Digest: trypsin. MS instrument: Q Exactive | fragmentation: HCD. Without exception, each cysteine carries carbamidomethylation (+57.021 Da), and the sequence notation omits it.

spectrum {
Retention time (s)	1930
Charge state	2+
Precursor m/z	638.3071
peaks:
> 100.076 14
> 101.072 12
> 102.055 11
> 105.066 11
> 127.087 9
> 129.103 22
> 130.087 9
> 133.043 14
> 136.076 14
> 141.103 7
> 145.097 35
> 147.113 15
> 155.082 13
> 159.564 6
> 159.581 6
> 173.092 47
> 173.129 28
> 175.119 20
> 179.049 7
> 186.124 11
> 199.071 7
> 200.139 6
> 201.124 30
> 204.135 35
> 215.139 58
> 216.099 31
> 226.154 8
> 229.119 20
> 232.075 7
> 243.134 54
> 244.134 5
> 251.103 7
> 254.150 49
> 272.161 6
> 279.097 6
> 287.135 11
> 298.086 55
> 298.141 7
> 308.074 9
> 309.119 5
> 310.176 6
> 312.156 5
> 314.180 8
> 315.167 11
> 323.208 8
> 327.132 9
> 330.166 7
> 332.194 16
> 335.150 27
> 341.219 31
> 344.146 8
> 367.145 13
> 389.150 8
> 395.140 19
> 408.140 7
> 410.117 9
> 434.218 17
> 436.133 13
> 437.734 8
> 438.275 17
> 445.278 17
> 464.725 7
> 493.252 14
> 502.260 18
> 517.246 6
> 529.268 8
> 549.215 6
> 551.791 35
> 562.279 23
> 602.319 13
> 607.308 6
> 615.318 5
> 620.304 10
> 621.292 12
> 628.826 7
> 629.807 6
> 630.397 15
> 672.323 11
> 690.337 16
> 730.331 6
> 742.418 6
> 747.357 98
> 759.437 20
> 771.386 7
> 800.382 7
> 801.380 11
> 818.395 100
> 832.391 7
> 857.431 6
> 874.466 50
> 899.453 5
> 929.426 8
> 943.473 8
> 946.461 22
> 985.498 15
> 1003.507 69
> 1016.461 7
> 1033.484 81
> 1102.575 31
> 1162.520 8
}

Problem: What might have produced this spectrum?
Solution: LESQAGQQVCR (confidence 99%)

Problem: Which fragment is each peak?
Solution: 175.12 = y1 | 335.15 = y2 | 434.22 = y3 | 562.28 = y4 | 690.34 = y5 | 747.36 = y6 | 818.40 = y7 | 946.46 = y8 | 1033.48 = y9 | 517.25 = y9++ | 1162.52 = y10 | 243.13 = b2 | 330.17 = b3 | 730.33 = y6-NH3 | 929.43 = y8-NH3 | 1016.46 = y9-NH3 | 312.16 = b3-H2O | 215.14 = a2 | 287.14 = SQA internal | 101.07 = imm Q | 102.06 = imm E | 133.04 = imm C(cam)

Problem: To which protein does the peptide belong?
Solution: Tuberin (TSC2, A0A3Q2TYJ2, Gallus gallus), residues 1114 to 1124 (shared; other genes: 3).